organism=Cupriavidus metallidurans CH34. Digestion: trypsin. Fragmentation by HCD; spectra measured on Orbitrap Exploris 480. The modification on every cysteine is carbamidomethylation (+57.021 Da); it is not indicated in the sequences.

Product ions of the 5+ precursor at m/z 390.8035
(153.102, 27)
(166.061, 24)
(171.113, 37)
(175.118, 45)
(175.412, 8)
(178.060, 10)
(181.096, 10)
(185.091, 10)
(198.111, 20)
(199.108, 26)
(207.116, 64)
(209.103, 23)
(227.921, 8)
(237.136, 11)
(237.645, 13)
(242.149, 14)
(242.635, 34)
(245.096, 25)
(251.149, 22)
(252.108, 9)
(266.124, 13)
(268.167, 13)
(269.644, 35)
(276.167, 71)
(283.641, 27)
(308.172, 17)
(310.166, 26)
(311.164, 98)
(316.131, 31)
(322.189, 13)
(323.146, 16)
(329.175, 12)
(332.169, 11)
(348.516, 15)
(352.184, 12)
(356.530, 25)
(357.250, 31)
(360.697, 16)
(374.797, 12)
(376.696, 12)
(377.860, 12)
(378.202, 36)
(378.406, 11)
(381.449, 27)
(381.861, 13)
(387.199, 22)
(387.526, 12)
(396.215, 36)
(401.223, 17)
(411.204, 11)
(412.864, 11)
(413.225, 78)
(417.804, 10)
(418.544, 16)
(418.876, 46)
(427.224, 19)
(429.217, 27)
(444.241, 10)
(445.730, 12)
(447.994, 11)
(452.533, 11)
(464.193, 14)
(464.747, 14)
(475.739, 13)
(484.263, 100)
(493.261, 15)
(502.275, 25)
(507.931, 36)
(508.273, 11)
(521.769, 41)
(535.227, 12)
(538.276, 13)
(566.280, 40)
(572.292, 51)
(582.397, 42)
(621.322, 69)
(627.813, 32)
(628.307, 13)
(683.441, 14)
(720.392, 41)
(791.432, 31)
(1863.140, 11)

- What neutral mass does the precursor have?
  1948.981 Da, from (m/z − 1.00728) × 5.

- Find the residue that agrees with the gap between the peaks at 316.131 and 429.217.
  Delta = 113.086; match: leucine or isoleucine (L/I) (residue mass 113.084).

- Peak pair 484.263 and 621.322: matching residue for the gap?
  The step is 137.059; histidine (H) has residue mass 137.059 and matches it.

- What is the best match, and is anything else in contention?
  PM[+15.9949]ALHLQTGGHAVHAHTR
Match probability: 0.95

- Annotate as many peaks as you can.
  m/z 175.118: y_1
m/z 276.167: y_2
m/z 413.225: y_3
m/z 207.116: y_3^2+
m/z 484.263: y_4
m/z 242.635: y_4^2+
m/z 621.322: y_5
m/z 311.164: y_5^2+
m/z 720.392: y_6
m/z 360.697: y_6^2+
m/z 791.432: y_7
m/z 396.215: y_7^2+
m/z 464.747: y_8^2+
m/z 310.166: y_8^3+
m/z 493.261: y_9^2+
m/z 329.175: y_9^3+
m/z 521.769: y_10^2+
m/z 572.292: y_11^2+
m/z 381.861: y_11^3+
m/z 507.931: y_14^3+
m/z 245.096: b_2
m/z 316.131: b_3
m/z 429.217: b_4
m/z 566.280: b_5
m/z 283.641: b_5^2+
m/z 387.199: b_11^3+
m/z 198.111: y_3-18^2+
m/z 352.184: y_6-17^2+
m/z 627.813: y_12-17^2+
m/z 181.096: b_2-64
m/z 411.204: b_4-18
m/z 502.275: b_5-64
m/z 445.730: b_8-18^2+
m/z 401.223: a_4
m/z 171.113: internal-AV
m/z 209.103: internal-HA
m/z 237.136: internal-VH
m/z 242.149: internal-LQ
m/z 251.149: internal-LH
m/z 252.108: internal-GGH
m/z 266.124: internal-GHA
m/z 308.172: internal-HAV
m/z 322.189: internal-ALH
m/z 323.146: internal-GGHA

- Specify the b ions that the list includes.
  b2, b3, b4, b5 and b11.

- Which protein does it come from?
  Tartronate semialdehyde reductase (garR, Q1LMW1), residues 15 to 32.